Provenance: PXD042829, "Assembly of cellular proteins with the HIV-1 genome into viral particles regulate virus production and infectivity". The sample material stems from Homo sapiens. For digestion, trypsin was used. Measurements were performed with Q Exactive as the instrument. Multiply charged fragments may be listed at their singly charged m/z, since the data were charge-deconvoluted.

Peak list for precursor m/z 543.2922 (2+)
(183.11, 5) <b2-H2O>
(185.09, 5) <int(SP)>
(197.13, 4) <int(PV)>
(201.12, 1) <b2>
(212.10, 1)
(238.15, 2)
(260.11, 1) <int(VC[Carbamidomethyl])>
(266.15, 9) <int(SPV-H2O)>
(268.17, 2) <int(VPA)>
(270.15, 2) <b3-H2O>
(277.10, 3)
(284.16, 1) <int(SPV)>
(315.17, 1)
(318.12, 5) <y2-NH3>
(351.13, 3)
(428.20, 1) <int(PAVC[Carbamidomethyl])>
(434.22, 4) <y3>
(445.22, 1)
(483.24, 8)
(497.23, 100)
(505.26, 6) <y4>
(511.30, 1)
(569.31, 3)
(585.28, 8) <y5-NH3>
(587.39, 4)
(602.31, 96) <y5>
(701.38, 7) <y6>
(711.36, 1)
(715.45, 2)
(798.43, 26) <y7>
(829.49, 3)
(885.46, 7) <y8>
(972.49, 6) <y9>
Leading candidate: LSSPVPAVC[Carbamidomethyl]R
Confidence: 99%
Formula: C46H80N14O14S
Theoretical neutral mass: 1084.5699 Da
Error: -0.1 ppm
Matched intensity: 60%
Backbone bonds with an ion: 7 of 9
Source protein: Ribonuclease H2 subunit A (RNASEH2A, O75792)
Organism: Homo sapiens
Observed mass: 1084.570 Da